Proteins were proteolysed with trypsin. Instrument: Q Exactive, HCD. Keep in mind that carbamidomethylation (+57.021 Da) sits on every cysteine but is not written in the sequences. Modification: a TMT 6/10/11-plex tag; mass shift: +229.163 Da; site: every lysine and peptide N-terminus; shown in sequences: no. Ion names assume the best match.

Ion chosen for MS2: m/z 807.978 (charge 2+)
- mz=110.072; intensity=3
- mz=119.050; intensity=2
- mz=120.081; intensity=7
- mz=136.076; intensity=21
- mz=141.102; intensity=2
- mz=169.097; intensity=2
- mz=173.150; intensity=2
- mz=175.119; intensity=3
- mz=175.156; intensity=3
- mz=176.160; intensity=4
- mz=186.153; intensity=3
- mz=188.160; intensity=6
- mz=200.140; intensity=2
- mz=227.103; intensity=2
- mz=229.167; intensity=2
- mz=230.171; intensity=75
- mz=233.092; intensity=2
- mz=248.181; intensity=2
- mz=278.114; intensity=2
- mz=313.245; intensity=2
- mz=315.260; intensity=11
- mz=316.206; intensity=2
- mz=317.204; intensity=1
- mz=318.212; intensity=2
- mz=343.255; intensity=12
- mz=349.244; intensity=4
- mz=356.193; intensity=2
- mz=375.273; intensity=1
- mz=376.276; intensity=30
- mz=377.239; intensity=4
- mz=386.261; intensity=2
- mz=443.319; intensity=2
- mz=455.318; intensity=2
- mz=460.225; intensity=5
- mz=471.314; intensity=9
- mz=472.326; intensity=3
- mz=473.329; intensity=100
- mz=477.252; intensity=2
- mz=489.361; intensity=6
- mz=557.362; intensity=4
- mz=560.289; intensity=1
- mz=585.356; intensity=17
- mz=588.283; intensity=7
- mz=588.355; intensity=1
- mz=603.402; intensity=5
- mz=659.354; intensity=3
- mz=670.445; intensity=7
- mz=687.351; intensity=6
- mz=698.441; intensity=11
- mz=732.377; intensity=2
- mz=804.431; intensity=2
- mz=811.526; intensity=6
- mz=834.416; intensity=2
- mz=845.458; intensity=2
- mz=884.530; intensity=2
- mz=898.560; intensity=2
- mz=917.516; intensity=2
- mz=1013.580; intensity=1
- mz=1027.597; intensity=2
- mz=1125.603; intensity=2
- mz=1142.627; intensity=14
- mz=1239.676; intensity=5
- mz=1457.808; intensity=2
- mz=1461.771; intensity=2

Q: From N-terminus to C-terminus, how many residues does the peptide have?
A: 10 amino acid residues.

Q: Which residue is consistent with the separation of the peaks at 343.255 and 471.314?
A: Spacing 128.059 -> glutamine (Q), residue mass 128.059.

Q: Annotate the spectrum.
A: 473.33 [y2], 230.17 [intact tag], 376.28 [y1], 585.36 [b3], 1142.63 [b8], 343.26 [b1], 698.44 [b4], 315.26 [a1], 471.31 [b2], 670.45 [a4], 811.53 [b5], 1239.68 [b9], 557.36 [a3], 898.56 [b6], 455.32 [y2-H2O], 1125.60 [b8-NH3], 443.32 [a2], 804.43 [y5], 917.52 [y6], 356.19 [internal QNI], 1027.60 [b7], 588.36 [y3], 1013.58 [y7-NH3]

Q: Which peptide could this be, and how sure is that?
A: IQNILSEDPK
Confidence: very high, 99%